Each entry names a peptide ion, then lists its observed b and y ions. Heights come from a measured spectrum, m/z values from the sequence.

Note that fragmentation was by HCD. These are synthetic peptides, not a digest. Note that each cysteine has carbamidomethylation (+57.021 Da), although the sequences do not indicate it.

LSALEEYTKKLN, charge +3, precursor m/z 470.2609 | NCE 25
- 133.06 (20) <y1>
- 201.12 (130) <b2>
- 246.14 (10) <y2>
- 272.16 (20) <b3>
- 374.24 (10) <y3>
- 383.73 (10) <y6^2>
- 448.25 (20) <y7^2>
- 502.33 (10) <y4>
- 512.77 (90) <y8^2>
- 569.31 (180) <y9^2>
- 582.32 (50) <b10^2>
- 603.38 (20) <y5>
- 604.83 (729) <y10^2>
- 648.35 (999) <y11^2>
- 766.45 (30) <y6>
- 895.49 (40) <y7>
- 1024.53 (20) <y8>

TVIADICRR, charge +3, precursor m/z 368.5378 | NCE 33
- 175.12 (300) <y1>
- 201.12 (170) <b2>
- 246.13 (30) <y3^2>
- 302.67 (659) <y4^2>
- 331.22 (20) <y2>
- 360.18 (90) <y5^2>
- 385.24 (20) <b4>
- 395.70 (370) <y6^2>
- 452.25 (999) <y7^2>
- 491.25 (40) <y3>
- 501.78 (110) <y8^2>
- 604.33 (30) <y4>
- 719.36 (30) <y5>
- 773.39 (320) <b7>
- 790.40 (40) <y6>

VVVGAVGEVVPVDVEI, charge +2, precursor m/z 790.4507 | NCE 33
- 132.10 (95) <y1>
- 199.14 (242) <b2>
- 261.14 (179) <y2>
- 298.21 (74) <b3>
- 355.23 (53) <b4>
- 360.21 (53) <y3>
- 426.27 (620) <b5>
- 475.24 (21) <y4>
- 525.34 (358) <b6>
- 582.36 (95) <b7>
- 671.36 (452) <y6>
- 711.40 (999) <b8>
- 770.43 (63) <y7>
- 810.47 (936) <b9>
- 909.54 (505) <b10>
- 1006.59 (21) <b11>
- 1220.69 (42) <b13>

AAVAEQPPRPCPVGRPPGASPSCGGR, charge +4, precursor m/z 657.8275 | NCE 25
- 143.08 (90) <b2>
- 242.15 (190) <b3>
- 313.19 (70) <b4>
- 442.23 (50) <b5>
- 570.29 (70) <b6>
- 622.31 (110) <y18^3>
- 654.66 (50) <y19^3>
- 687.01 (869) <y20^3>
- 687.35 (919) <b13^2>
- 726.36 (20) <y15^2>
- 729.69 (320) <y21^3>
- 772.71 (519) <y22^3>
- 796.39 (999) <y23^3>
- 829.41 (280) <y24^3>
- 853.09 (10) <y25^3>
- 854.90 (20) <y17^2>